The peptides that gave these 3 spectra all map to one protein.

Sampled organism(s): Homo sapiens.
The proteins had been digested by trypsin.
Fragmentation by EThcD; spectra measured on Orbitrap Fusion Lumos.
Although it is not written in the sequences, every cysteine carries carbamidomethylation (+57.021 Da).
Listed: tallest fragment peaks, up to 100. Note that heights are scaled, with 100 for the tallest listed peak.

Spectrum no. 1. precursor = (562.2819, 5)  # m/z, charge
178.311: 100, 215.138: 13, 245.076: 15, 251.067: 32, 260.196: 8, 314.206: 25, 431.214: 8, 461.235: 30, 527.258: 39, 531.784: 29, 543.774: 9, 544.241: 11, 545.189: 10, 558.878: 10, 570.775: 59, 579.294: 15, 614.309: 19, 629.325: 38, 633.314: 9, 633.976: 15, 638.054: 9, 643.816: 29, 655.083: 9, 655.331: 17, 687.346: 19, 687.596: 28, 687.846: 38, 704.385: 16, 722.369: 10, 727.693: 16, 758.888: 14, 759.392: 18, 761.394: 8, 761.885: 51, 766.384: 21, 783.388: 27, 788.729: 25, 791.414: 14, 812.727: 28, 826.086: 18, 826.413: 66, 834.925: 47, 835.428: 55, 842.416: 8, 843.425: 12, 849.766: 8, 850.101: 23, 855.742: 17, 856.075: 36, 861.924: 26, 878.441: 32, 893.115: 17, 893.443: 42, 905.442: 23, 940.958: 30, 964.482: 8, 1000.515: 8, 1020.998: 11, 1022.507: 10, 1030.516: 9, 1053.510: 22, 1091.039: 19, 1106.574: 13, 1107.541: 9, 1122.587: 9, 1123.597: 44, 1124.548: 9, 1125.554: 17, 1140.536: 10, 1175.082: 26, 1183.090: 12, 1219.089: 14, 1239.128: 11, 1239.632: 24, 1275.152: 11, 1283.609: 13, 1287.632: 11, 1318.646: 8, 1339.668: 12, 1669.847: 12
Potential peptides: {"DEAKAPHWTSAPLTEASAHSHPPEIK": 0.99}
Interpreted peaks: 215.138 = internal LT, 245.076 = b2, 260.196 = y2, 461.235 = c4, 527.258 = c9 2+, 543.774 = z10 2+, 558.878 = parent-NH3 5+, 570.775 = c10 2+, 579.294 = z11 2+, 629.325 = c6, 643.816 = z12 2+, 704.385 = z6, 758.888 = y14 2+, 759.392 = y14 2+ isotope, 761.885 = c14 2+, 766.384 = c7, 783.388 = z22 3+, 788.729 = y22 3+, 791.414 = z7, 812.727 = c23 3+, 826.086 = z23 3+, 826.413 = c15 2+, 834.925 = z16 2+, 835.428 = z16 2+ isotope, 849.766 = z24 3+, 850.101 = z24 3+ isotope, 855.742 = c24 3+, 856.075 = c24 3+ isotope, 861.924 = c16 2+, 878.441 = z17 2+, 893.443 = c25 3+, 905.442 = c17 2+, 940.958 = c18 2+, 1000.515 = z9+H, 1053.510 = c9, 1140.536 = c10, 1287.632 = z12+H, 1669.847 = z16+H

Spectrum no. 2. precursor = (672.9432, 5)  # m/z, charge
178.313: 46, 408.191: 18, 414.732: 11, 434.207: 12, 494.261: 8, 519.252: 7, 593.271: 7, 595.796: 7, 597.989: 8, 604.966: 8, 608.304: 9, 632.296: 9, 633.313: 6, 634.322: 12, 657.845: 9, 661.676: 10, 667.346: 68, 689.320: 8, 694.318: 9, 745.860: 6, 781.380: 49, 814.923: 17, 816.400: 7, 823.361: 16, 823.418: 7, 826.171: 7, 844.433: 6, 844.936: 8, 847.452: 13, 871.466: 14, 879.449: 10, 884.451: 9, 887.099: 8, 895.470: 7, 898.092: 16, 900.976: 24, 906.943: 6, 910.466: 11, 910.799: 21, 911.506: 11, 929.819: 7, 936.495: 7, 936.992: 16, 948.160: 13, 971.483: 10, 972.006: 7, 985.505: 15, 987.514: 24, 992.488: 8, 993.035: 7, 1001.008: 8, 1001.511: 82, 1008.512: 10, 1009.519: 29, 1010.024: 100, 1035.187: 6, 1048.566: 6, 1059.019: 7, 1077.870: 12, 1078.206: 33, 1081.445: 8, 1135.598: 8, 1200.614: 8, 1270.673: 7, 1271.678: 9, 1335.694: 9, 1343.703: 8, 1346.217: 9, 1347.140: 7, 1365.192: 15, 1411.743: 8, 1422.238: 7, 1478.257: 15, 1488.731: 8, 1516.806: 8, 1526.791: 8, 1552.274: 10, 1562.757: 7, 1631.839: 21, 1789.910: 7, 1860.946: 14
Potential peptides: {"KDM(+15.99)QGTEEEKAPLALFGHTLVASLEDMKQK": 0.99}
Interpreted peaks: 408.191 = c3, 593.271 = c5, 633.313 = z5, 634.322 = z5+H, 689.320 = c12 2+, 694.318 = c6, 745.860 = c13 2+, 781.380 = c14 2+, 823.361 = c7, 844.433 = z15 2+, 844.936 = z15 2+ isotope, 895.470 = y24 3+, 900.976 = z16 2+, 910.466 = c25 3+, 910.799 = c25 3+ isotope, 936.495 = z17 2+, 936.992 = z17 2+ isotope, 948.160 = y26 3+, 985.505 = z27 3+, 992.488 = c27 3+, 993.035 = z18 2+, 1035.187 = c28 3+, 1059.019 = c19 2+, 1077.870 = c29 3+, 1078.206 = y29 3+, 1081.445 = c9, 1200.614 = c22 2+, 1365.192 = c25 2+, 1552.274 = c28 2+

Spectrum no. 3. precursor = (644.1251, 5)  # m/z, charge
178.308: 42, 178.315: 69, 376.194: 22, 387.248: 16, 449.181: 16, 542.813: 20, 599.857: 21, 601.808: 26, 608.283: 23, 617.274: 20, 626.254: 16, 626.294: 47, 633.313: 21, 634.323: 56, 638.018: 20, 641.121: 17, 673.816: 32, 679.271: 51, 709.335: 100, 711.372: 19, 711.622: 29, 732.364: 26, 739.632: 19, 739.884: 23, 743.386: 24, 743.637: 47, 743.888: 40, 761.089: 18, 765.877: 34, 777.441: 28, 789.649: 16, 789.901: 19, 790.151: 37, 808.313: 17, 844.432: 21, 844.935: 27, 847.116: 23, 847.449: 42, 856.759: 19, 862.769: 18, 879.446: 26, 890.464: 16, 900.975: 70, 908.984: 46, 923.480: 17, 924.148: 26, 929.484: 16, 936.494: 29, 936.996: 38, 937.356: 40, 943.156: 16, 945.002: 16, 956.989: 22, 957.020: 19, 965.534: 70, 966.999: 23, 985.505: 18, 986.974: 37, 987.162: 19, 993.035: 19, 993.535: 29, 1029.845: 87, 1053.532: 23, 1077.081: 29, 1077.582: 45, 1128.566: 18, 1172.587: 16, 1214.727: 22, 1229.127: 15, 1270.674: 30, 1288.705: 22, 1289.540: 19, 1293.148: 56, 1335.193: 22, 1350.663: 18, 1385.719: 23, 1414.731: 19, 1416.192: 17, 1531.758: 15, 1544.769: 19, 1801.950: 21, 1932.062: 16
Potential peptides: {"DMQGTEEEKAPLALFGHTLVASLEDMKQK": 0.99}
Interpreted peaks: 387.248 = z3, 449.181 = c4, 617.274 = c11 2+, 633.313 = z5, 634.323 = z5+H, 673.816 = c12 2+, 679.271 = c6, 709.335 = c13 2+, 761.089 = z21 3+, 765.877 = c14 2+, 808.313 = c7, 844.432 = z15 2+, 844.935 = z15 2+ isotope, 847.116 = z23 3+, 847.449 = z23 3+ isotope, 856.759 = b24 3+, 900.975 = z16 2+, 908.984 = y16 2+, 936.494 = z17 2+, 936.996 = z17 2+ isotope, 937.356 = c8, 985.505 = z27 3+, 986.974 = c18 2+, 987.162 = c27 3+, 993.035 = z18 2+, 993.535 = z18 2+ isotope, 1029.845 = c28 3+, 1077.081 = z20 2+, 1077.582 = z20 2+ isotope, 1128.566 = c21 2+, 1293.148 = c24 2+, 1350.663 = c25 2+, 1416.192 = c26 2+, 1801.950 = z16+H

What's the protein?
Microtubule-associated protein 2 (MAP2, P11137).